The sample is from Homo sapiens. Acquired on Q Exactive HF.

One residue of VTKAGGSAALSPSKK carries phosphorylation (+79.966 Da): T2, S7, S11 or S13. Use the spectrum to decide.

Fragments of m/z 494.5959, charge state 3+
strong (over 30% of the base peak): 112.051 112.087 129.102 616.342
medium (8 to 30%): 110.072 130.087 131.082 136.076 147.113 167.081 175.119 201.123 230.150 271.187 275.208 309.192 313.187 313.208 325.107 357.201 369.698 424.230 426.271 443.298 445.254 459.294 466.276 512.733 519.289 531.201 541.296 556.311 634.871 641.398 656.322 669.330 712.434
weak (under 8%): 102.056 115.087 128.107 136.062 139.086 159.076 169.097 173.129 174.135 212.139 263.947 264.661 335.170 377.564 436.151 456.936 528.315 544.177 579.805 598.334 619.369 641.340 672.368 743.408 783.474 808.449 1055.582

Modification at S11 explains y4++ at 230.150 and y4 at 459.294; modification at S13 does not. Judged by b8 at 672.368 and b9 at 743.408, the fit is to S11 and not to S7. For b2 at 201.123, y13++ at 641.340 and b9 at 743.408, S11 gives a match and placement on T2 gives none. The position is S11, as in VTKAGGSAALS[Phospho]PSKK.

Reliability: 0.99
Annotated peaks: 129.102 [y1-H2O], 130.087 [y1-NH3], 147.113 [y1], 173.129 [a2], 201.123 [b2], 230.150 [y4++], 264.661 [y5-H3PO4++], 275.208 [y2], 459.294 [y4], 528.315 [y5-H3PO4], 641.340 [y13++], 641.398 [y6-H3PO4], 672.368 [b8], 712.434 [y7-H3PO4], 743.408 [b9], 783.474 [y8-H3PO4], 1055.582 [y12-H3PO4]